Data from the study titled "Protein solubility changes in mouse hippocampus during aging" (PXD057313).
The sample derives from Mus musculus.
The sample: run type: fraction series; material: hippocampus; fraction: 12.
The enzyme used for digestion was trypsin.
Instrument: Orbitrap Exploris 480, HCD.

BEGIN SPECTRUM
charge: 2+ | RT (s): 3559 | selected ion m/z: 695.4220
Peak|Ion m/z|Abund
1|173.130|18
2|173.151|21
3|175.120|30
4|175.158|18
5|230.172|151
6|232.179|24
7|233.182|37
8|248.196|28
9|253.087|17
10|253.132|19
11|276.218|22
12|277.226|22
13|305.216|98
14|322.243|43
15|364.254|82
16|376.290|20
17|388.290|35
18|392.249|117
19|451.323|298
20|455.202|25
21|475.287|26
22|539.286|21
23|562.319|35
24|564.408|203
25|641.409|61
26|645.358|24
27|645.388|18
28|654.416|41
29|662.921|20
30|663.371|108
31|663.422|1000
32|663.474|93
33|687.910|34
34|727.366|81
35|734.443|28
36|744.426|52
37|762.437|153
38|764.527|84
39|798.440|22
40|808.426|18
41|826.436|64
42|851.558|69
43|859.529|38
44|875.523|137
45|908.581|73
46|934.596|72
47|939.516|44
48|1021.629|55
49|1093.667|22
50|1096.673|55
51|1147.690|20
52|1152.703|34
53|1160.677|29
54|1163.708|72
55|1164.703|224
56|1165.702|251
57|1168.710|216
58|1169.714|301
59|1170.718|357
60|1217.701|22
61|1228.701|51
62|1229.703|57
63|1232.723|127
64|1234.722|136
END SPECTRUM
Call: [+304.2071]-SM[+15.9949]STVLK[+304.2071] (tentative); alternatively [+304.2071]-SM[+15.9949]STVIK[+304.2071] (tentative)
The sequence fits with Ile and with Leu.
Matched peaks under the best match: cleaved tag = 305.22, a1+ = 364.25, b1+ = 392.25, y1+ = 451.32, b2-CH4SO+ = 475.29, b2+ = 539.29, b3-CH4SO+ = 562.32, y2+ = 564.41, b4-CH4SO+ = 663.37, parent-CH4SO++ = 663.42, y3+ = 663.47, b4+ = 727.37, b5-CH4SO+ = 762.44, y4+ = 764.53, a5+ = 798.44, b5-H2O+ = 808.43, b5+ = 826.44, y5+ = 851.56, b6-CH4SO+ = 875.52, y6-CH4SO+ = 934.60, b6+ = 939.52